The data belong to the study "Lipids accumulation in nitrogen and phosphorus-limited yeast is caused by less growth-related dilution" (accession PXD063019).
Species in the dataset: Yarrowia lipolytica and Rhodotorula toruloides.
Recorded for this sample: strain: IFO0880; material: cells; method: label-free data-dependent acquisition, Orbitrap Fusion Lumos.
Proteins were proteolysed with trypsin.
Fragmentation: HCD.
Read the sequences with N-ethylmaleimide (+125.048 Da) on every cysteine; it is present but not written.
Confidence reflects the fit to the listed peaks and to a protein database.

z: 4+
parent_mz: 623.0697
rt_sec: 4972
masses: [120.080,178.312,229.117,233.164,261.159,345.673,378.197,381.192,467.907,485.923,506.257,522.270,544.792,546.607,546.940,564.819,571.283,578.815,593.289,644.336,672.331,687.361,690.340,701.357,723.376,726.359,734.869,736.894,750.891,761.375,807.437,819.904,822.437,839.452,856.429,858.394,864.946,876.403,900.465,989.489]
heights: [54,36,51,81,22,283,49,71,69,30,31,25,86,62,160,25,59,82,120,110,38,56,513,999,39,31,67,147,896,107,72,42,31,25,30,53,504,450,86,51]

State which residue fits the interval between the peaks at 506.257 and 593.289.
The residue mass of serine (S) is 87.032, which matches the gap of 87.032.

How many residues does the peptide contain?
23 amino acid residues.

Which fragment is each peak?
120.08 is immonium F, 229.12 is int. DL, 233.16 is a2, 261.16 is b2, 345.67 is y7 2+, 378.20 is y4, 381.19 is y8 2+, 467.91 is b12 3+, 506.26 is y5, 522.27 is b9 2+, 578.82 is b10 2+, 593.29 is y6, 644.34 is b11 2+, 672.33 is y7-H2O, 690.34 is y7, 701.36 is b12 2+, 750.89 is b13 2+, 761.38 is y8, 807.44 is b14 2+, 839.45 is b7, 856.43 is b15-NH3 2+, 858.39 is y9-H2O, 864.95 is b15 2+, 876.40 is y9, 900.47 is b16 2+, 989.49 is y10

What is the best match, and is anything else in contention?
FIGDLRHFGLMNVLDAPSQGSSK
Conf.: 99%
Alternatives: none close

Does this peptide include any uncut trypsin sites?
Yes; the enzyme missed 1, after R6.

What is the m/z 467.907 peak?
The identity of the m/z 467.907 peak is b12 3+: the first 12 residues (FIGDLRHFGLMN), charge 3+.

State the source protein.
Ammonium transporter (FGENESH: predicted gene_3.160, A0A0K3CAG0, Rhodotorula toruloides), residues 97 to 119; it is shared, with other genes numbering 1.

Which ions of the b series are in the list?
b2, b7, b9, b10, b11, b12, b13, b14, b15 and b16.